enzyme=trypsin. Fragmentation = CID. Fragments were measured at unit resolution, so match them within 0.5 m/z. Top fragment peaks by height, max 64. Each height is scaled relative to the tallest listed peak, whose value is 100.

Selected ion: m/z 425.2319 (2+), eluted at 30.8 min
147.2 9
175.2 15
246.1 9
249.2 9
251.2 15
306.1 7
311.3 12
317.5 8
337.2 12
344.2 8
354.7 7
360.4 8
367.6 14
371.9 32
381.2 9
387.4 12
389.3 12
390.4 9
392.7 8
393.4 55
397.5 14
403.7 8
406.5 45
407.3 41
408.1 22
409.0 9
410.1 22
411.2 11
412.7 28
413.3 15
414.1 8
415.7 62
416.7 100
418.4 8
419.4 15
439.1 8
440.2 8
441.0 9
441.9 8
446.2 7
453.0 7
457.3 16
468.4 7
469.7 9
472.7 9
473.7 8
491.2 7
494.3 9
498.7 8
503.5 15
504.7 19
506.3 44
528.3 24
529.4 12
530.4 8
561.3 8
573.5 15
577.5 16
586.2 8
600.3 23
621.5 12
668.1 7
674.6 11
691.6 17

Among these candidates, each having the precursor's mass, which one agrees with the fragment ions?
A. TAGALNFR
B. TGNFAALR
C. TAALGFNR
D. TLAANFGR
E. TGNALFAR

E, which is TGNALFAR. Counting the matched b and y ions gives 3 for A, 4 for B, 3 for C, 1 for D and 8 for E.

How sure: 99%
Annotated peaks:
175.2,y1
246.1,y2
393.4,y3
506.3,y4
577.5,y5
691.6,y6
344.2,b4
457.3,b5
416.7,p-H2O(2+)